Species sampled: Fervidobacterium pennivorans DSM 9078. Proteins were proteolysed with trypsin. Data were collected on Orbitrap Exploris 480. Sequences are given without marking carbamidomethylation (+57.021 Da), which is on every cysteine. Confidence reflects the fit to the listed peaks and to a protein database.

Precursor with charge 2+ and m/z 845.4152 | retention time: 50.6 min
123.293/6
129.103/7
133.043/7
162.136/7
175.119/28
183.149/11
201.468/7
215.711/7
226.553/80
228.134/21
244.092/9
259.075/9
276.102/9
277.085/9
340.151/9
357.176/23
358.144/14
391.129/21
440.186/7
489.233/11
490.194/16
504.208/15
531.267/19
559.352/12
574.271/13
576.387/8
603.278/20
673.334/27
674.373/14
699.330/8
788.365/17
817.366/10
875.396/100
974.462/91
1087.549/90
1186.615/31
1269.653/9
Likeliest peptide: INEM(+15.99)VLVSDVNNGNR (99%)
Modified residues: oxidation on M4
Chemical formula: C68H116N22O26S
Calculated monoisotopic mass: 1688.8152 Da
Error: +0.4 ppm
Backbone bonds with an ion: 10 of 14
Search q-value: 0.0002
Measured neutral mass: 1688.816 Da
Order not fixed by the main ion series: I1-N2, N11-N14
What each peak is:
m/z 175.119: y1
m/z 228.134: b2
m/z 244.092: int(NE)
m/z 259.075: int(EM(+15.99)-H2O)
m/z 277.085: int(EM(+15.99))
m/z 340.151: b3-NH3
m/z 357.176: b3
m/z 391.129: int(NEM(+15.99))
m/z 490.194: int(NEM(+15.99)V)
m/z 504.208: b4
m/z 574.271: y5
m/z 603.278: b5
m/z 673.334: y6
m/z 699.330: b6-NH3
m/z 788.365: y7
m/z 875.396: y8
m/z 974.462: y9
m/z 1087.549: y10
m/z 1186.615: y11
m/z 1269.653: y12-CH4SO